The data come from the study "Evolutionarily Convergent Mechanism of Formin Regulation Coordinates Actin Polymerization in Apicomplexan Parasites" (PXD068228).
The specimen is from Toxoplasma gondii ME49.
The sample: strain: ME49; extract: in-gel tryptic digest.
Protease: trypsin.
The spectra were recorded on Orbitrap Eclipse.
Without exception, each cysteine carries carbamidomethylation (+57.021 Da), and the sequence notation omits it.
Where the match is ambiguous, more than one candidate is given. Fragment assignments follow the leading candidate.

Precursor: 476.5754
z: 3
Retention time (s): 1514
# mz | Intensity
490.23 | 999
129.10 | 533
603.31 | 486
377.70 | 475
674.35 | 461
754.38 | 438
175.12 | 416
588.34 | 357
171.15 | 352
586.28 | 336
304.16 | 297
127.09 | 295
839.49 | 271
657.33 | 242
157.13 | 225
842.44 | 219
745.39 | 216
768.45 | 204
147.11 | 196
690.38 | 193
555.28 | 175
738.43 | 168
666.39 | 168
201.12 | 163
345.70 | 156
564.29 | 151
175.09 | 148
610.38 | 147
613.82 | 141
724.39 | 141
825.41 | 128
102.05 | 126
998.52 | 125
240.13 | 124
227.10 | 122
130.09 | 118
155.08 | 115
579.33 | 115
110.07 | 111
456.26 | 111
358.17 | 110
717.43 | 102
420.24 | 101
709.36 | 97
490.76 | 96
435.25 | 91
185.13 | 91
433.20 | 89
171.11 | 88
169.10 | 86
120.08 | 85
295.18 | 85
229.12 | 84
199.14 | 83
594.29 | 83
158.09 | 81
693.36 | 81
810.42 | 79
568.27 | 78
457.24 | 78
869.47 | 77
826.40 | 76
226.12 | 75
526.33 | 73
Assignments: 102.05 (immonium E), 157.13 (int(AL-CO)), 158.09 (y1-NH3+), 169.10 (int(PA)), 171.11 (int(LG)), 175.12 (y1+), 185.13 (int(AL)), 201.12 (int(VE-CO)), 226.12 (b2-H2O+), 227.10 (b2-NH3+), 229.12 (int(VE)), 240.13 (int(PAA)), 304.16 (y2+), 358.17 (b3+), 377.70 (b7++), 433.20 (y3+), 457.24 (b4+), 490.23 (y4+), 568.27 (b5-H2O+), 586.28 (b5+), 603.31 (y5+), 657.33 (y6-NH3+), 674.35 (y6+), 745.39 (y7+), 754.38 (b7+), 825.41 (b8+), 842.44 (y8+)
Candidate: DKNVEPAALGEER
Estimated probability: 0.98
Chemical formula: C59H98N18O23
Monoisotopic mass: 1426.7052 Da
Mass error: -0.6 ppm
Cleavages seen: 10 of 12
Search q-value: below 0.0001
Source protein: Thioredoxin, putative (TGME49_216510, S8EQ99)
Taxon: Toxoplasma gondii
Order taken from the database: D1-N3